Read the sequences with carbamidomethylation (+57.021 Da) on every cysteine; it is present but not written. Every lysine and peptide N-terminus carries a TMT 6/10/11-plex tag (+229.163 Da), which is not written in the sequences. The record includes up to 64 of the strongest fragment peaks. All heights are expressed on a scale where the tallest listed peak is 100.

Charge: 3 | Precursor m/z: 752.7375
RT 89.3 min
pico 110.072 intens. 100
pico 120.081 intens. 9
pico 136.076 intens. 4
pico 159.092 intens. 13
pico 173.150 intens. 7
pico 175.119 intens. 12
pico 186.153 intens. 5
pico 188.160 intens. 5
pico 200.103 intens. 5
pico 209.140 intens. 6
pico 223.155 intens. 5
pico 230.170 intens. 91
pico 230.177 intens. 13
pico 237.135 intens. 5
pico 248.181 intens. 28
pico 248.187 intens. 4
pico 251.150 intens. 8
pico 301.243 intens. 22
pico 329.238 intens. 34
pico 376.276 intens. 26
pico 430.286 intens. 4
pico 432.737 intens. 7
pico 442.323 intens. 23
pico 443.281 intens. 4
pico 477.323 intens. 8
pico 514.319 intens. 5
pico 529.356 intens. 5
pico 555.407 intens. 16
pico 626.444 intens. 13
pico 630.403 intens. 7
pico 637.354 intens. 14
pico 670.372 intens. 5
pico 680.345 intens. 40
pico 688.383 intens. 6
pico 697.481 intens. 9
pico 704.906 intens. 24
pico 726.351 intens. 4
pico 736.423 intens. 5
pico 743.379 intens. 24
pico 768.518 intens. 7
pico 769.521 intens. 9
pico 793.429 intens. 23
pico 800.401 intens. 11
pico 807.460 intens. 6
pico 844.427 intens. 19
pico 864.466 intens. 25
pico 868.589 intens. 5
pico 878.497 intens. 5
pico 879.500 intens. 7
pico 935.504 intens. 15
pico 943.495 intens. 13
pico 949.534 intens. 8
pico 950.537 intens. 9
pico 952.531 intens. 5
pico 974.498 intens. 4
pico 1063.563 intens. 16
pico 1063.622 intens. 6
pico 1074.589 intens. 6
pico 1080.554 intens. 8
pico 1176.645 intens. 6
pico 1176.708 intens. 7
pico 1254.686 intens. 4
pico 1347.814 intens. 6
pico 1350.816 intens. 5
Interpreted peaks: y1 +R = 175.119, y7 = 743.379, y8 +T = 844.427, y9 +V = 943.495, y10 +H = 1080.554, b4 = 680.345, b5 +L = 793.429, b6 +A = 864.466, b7 +A = 935.504, b8 +Q = 1063.563, b9 +L = 1176.645, y7-NH3 = 726.351, imm. H = 110.072, imm. F = 120.081, whole tag = 230.170
Sequence: TFSDLAAQLHVTPGSAQQR (secure, 99%)
PTMs: only the fixed ones
Chemical formula: C95[13C]4H159N28[15N]O31
Cleavages seen: 10 of 18
Organism: Homo sapiens
Observed mass: 2255.191 Da
Order taken from the database: T1-D4, P13-Q18
Probably co-isolated: VLLAAAVCTK, charge 2, m/z 752.47; its peaks: y1 = 376.276, b2 = 442.323, y2 = 477.323, b3 = 555.407, b4 = 626.444, y3 = 637.354, b5 = 697.481, y4 = 736.423, b6 = 768.518, y5 = 807.460, y6 = 878.497, y7 = 949.534

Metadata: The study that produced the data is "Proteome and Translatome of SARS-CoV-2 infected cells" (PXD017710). Organism of origin: Homo sapiens. Recorded for this sample: run type: fraction series; material: cells; fraction: 8. Digestion: trypsin. MS instrument: Q Exactive HF | fragmentation: HCD.